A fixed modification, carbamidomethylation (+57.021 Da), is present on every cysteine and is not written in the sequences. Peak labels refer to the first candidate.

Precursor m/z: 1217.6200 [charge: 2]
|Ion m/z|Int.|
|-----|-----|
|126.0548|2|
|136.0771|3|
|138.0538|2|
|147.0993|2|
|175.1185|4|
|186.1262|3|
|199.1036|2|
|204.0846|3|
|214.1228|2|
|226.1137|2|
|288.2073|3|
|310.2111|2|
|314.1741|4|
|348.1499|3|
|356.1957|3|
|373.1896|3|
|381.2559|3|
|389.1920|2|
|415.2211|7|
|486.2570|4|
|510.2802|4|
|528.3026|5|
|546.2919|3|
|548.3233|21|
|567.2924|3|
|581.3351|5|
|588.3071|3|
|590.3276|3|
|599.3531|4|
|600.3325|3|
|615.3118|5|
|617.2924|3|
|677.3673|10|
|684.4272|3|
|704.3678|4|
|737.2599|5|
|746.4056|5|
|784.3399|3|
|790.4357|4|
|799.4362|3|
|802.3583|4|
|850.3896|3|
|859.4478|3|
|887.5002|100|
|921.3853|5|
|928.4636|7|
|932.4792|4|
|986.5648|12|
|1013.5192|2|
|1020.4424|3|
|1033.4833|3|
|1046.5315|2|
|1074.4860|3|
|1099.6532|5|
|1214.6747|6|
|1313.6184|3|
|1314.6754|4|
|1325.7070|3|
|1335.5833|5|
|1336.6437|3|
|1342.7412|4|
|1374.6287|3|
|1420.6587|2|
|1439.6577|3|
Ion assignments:
- y7, 887.5002
- y4, 548.3233
- y8, 986.5648
- y5, 677.3673
- internal LTAE, 415.2211
- y10, 1214.6747
- b5, 528.3026
- y9, 1099.6532
- b12, 1335.5833
- b6-H2O, 581.3351
- b7, 746.4056
- y1, 175.1185
- y11, 1342.7412
- b9, 932.4792
- y6, 790.4357
- y2, 288.2073
- b8-H2O, 799.4362
- b10-H2O, 1074.4860
- b4-H2O, 381.2559
- imm(Y), 136.0771
- y11-NH3, 1325.7070
- b3-H2O, 310.2111
Ranking:
  LLTAEAFADCQDLVPLEPYLR, 99%
Modifications: only the fixed ones
Explained intensity: 63%
Protein: Mucin-2 (MUC2, Q02817)
Taxon: Homo sapiens

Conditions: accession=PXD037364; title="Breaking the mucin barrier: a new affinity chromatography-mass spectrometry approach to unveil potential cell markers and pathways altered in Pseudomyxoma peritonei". Organisms in this study: Homo sapiens and Trypanosoma cruzi cruzi. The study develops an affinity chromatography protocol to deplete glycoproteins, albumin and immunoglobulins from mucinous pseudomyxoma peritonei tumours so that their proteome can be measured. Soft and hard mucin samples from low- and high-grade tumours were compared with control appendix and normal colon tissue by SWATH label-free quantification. Mucin homogenised, Con A then albumin/IgG depletion columns, acetone precipitation, EasyPep trypsin digestion; nanoLC on TripleTOF 6600+, pooled DDA runs for spectral library, samples by SWATH DIA. Digestion of the proteins employed trypsin. The experiment used TripleTOF 6600 as its mass spectrometer.